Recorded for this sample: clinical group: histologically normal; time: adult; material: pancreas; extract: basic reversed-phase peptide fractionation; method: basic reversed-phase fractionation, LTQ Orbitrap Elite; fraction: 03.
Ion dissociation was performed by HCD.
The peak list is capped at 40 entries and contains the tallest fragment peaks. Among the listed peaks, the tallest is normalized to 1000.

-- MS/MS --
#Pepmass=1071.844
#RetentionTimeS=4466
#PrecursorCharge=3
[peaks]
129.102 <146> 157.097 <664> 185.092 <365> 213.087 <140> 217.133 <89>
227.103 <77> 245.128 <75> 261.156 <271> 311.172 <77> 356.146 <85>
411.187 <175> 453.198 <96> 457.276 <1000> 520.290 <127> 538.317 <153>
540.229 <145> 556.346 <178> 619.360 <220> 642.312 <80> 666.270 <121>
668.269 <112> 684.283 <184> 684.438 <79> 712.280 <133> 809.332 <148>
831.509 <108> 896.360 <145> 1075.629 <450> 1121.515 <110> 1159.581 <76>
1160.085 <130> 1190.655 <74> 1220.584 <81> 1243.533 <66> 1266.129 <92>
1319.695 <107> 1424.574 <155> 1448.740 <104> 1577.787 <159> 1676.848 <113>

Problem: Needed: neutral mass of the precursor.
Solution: 3212.510 Da, found by subtracting 1.00728 from the m/z and multiplying the difference by 3.

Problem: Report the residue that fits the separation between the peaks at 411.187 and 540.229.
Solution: With a residue mass of 129.043, glutamate (E) matches the gap of 129.042.

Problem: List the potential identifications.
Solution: SPPEEGSPDPDSTGALVEEEDPFFKVPVNK
Probability: 99%

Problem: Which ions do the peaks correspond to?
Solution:
261.156  y2
457.276  y4
556.346  y5
684.438  y6
831.509  y7
1075.629  y9
538.317  y9 2+
1190.655  y10
1319.695  y11
1448.740  y12
1577.787  y13
1676.848  y14
1159.581  y21 2+
185.092  b2
411.187  b4
540.229  b5
684.283  b7
896.360  b9
1424.574  b15
129.102  y1-H2O
666.270  b7-H2O
157.097  a2
213.087  PD internal
217.133  PF-CO internal
227.103  PE internal
245.128  PF internal
311.172  PVN internal
356.146  PEE internal
453.198  PPEE internal
520.290  PFFK internal
619.360  PFFKV internal
1160.085  y21 2+ 13C